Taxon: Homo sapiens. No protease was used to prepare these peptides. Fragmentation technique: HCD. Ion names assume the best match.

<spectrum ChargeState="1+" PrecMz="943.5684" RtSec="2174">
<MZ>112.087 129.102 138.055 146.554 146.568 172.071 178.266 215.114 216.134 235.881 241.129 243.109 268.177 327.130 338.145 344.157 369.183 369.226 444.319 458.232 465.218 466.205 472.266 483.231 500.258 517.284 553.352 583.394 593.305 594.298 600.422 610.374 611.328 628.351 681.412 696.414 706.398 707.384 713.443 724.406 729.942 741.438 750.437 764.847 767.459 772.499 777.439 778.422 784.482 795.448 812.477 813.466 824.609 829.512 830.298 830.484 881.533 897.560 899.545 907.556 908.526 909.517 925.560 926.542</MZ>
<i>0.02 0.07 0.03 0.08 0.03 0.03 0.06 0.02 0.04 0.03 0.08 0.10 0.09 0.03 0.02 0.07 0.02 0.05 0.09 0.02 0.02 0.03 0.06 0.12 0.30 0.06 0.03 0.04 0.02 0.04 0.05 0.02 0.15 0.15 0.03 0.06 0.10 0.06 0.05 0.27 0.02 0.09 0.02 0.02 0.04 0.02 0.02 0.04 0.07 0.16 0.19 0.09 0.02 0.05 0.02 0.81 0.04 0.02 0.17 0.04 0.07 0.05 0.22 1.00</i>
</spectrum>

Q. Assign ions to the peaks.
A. 444.319 y4; 600.422 y5 +R; 772.499 y7 +AT; 829.512 y8 +G; 172.071 b2 +NG; 243.109 b3 +A; 344.157 b4 +T; 500.258 b5 +R; 628.351 b6 +K; 741.438 b7 +L; 812.477 b8 +A; 583.394 y5-17; 327.130 b4-17; 483.231 b5-17; 611.328 b6-17; 724.406 b7-17; 795.448 b8-17; 215.114 a3; 472.266 a5; 713.443 a7; 784.482 a8; 925.560 parent-18; 926.542 parent-17; 112.087 imm(R-17)

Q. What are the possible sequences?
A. NGATRKLAL
Assignment confidence: near certain

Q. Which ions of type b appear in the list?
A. b2, b3, b4, b5, b6, b7 and b8.

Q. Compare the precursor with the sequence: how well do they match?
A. Theory gives m/z 943.5683; the error is then +0.1 ppm.